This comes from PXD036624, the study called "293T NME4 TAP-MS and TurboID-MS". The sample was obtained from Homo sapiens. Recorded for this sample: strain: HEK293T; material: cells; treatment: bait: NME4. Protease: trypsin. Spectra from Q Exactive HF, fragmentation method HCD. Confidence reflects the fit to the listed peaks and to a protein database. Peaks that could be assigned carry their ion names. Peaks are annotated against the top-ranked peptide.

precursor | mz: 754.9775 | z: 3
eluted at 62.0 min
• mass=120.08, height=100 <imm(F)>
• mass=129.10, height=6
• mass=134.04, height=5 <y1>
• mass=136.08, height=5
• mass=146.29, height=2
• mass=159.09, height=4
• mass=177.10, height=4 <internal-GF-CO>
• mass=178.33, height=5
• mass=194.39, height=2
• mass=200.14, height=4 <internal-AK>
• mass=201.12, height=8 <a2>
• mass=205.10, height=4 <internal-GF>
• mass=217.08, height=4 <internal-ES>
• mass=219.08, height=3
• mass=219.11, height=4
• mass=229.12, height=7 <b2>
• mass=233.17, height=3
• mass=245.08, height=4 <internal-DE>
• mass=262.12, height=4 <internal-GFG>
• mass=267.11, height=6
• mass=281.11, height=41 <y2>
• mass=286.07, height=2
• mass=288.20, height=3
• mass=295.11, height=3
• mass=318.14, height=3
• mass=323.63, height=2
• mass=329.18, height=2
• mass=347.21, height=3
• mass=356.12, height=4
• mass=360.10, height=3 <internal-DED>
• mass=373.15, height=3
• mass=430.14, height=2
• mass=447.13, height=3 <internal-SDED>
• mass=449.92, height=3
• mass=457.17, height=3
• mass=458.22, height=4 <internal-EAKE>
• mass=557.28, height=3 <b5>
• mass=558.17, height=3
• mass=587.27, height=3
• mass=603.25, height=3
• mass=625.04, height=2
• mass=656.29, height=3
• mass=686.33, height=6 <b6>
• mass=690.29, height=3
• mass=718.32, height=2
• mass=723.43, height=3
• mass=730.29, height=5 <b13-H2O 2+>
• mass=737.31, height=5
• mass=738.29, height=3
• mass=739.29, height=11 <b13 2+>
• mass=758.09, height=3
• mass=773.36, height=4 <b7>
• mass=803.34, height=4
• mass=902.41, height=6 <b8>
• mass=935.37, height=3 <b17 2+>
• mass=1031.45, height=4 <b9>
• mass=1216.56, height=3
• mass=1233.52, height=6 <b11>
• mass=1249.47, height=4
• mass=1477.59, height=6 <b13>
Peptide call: VEAKEESEESDEDMGFGLFD 99%
PTMs: none
Theoretical neutral mass: 2261.9158 Da
Precursor mass error: -2.3 ppm
Share of listed intensity explained: 68%
Order taken from the database: V1-E2, A3-E5, S10-D11, E12-D13, M14-G17